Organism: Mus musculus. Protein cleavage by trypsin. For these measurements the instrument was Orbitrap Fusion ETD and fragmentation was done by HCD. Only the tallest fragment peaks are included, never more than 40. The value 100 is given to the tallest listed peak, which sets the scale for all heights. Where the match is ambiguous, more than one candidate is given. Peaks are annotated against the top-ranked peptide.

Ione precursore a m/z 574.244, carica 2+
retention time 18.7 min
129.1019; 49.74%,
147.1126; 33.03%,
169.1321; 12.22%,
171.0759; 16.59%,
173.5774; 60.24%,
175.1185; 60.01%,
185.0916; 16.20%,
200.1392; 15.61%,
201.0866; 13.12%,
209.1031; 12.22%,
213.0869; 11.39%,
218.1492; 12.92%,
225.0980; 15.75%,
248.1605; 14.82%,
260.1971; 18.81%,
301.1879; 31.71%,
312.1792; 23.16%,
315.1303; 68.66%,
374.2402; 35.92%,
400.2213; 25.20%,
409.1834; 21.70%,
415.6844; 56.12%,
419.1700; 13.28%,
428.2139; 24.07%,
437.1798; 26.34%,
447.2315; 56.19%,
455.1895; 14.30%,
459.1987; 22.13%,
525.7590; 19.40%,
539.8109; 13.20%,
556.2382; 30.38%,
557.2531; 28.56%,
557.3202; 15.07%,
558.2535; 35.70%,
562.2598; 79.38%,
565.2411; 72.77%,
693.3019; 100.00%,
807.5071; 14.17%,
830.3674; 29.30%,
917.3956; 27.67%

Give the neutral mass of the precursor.
Neutral mass = 2 × (m/z − 1.00728) = 1146.473 Da.

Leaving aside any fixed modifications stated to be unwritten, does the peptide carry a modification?
No modifications to list.

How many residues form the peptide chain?
Number of residues: 10.

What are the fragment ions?
175.1185 y1, 213.0869 b2-H2O, 225.0980 int SH, 415.6844 y7(2+), 437.1798 b4-H2O, 447.2315 y4, 455.1895 b4, 459.1987 y8(2+), 562.2598 y5, 565.2411 precursor-H2O(2+), 693.3019 y6, 830.3674 y7, 917.3956 y8

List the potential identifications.
1) ETSHMDGTNR	high

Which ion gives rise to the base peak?
The m/z 693.3019 peak is y6, meaning the last 6 residues (MDGTNR), charge 1+.

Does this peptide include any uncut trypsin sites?
No, none.

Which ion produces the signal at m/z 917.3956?
The signal at m/z 917.3956 corresponds to y8, namely the last 8 residues (SHMDGTNR), charge 1+.